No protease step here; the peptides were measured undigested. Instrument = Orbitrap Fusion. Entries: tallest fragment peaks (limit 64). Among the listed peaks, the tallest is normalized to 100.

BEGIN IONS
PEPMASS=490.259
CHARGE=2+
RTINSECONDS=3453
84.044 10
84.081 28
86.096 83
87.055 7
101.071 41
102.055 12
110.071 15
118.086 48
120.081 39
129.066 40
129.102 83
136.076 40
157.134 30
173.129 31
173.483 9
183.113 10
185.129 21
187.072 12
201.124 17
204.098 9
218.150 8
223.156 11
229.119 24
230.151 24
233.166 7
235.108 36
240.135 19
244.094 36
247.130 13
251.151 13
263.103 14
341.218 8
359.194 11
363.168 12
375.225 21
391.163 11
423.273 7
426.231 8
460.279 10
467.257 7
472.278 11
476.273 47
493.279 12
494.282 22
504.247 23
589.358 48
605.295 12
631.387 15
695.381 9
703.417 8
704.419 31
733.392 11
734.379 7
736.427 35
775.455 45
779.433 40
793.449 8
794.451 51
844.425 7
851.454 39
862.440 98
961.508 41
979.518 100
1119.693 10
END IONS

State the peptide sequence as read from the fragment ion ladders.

In neutral form, the 2+ precursor at m/z 490.259 has a mass of 978.503 Da.

In the y series, reading runs from the C-terminus and begins at water plus a proton (19.018):
y1 118.086: +99.068 = V
y2 247.130: +129.044 = E
y3 375.225: +128.095 = K
y4 476.273: +101.048 = T
y5 589.358: +113.085 = L/I
y6 736.427: +147.069 = F
y7 851.454: +115.027 = D
MH+ exceeds the last y ion by 128.06, corresponding to a gap that may be Q, or A + G (this step gives no order)

b ladder (N-terminus first), start = proton (1.007):
b(n) 129.066: +128.059 = a gap that may be Q, or A + G (this step gives no order)
b(n) 244.094: +115.028 = D
b(n) 391.163: +147.069 = F
b(n) 504.247: +113.084 = L/I
b(n) 605.295: +101.048 = T
b(n) 733.392: +128.097 = K
b(n) 862.440: +129.048 = E
Last b -> MH+ - H2O (whole peptide): 99.06 = V

From these steps alone: <gap 128.059>DFLTKEV. Each L may be isoleucine.

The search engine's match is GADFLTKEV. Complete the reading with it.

Gap 128.059 -> GA (128.059)
Total: 978.502 Da calculated, 978.503 Da from the precursor.

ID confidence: 99%
Labelled peaks: 979.518 -> parent; 862.440 -> b8; 86.096 -> L/I immonium; 118.086 -> y1; 589.358 -> y5; 476.273 -> y4; 101.071 -> a2; 129.066 -> b2; 120.081 -> F immonium; 851.454 -> y7; 235.108 -> int DF-CO; 244.094 -> b3; 736.427 -> y6; 84.081 -> K-NH3 immonium; 229.119 -> y2-H2O; 230.151 -> int TK; 504.247 -> b5; 375.225 -> y3; 263.103 -> int DF; 247.130 -> y2; 102.055 -> E immonium; 605.295 -> b6; 187.072 -> int AD; 363.168 -> a4; 472.278 -> int LTKE; 359.194 -> int TKE; 733.392 -> b7; 391.163 -> b4; 84.044 -> E-H2O immonium; 426.231 -> y7++; 844.425 -> b8-H2O